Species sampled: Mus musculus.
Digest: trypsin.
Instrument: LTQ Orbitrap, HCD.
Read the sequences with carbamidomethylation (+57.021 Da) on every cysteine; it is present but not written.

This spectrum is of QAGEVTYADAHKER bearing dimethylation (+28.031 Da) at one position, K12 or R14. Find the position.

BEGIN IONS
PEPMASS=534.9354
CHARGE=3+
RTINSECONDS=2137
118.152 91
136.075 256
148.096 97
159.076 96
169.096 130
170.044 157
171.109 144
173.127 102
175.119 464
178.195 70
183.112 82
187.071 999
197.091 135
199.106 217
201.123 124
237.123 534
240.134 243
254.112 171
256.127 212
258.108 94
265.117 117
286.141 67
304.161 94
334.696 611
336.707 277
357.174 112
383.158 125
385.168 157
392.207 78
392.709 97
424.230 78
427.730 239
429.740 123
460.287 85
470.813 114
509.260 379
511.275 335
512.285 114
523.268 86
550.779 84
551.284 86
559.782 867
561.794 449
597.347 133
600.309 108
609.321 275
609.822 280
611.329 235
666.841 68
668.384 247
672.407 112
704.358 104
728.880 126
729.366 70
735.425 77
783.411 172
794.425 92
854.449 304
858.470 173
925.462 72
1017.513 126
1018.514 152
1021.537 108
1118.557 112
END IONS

The modified site is K12, giving QAGEVTYADAHK[Dimethyl]ER. Placement on K12 fits y1 at 175.119 and y2 at 304.161; placement on R14 does not.

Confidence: 90%
Assigned peaks: 175.119 is y1, 304.161 is y2, 460.287 is y3, 597.347 is y4, 668.384 is y5, 334.696 is y5^2+, 783.411 is y6, 392.207 is y6^2+, 854.449 is y7, 427.730 is y7^2+, 1017.513 is y8, 509.260 is y8^2+, 1118.557 is y9, 559.782 is y9^2+, 609.321 is y10^2+, 550.779 is y9-H2O^2+, 600.309 is y10-H2O^2+, 258.108 is int. AGE, 286.141 is int. GEV, 357.174 is int. AGEV, 136.075 is immonium Y, 551.284 is y9-H2O^2+ iso1, 609.822 is y10^2+ iso1, 1018.514 is y8 iso1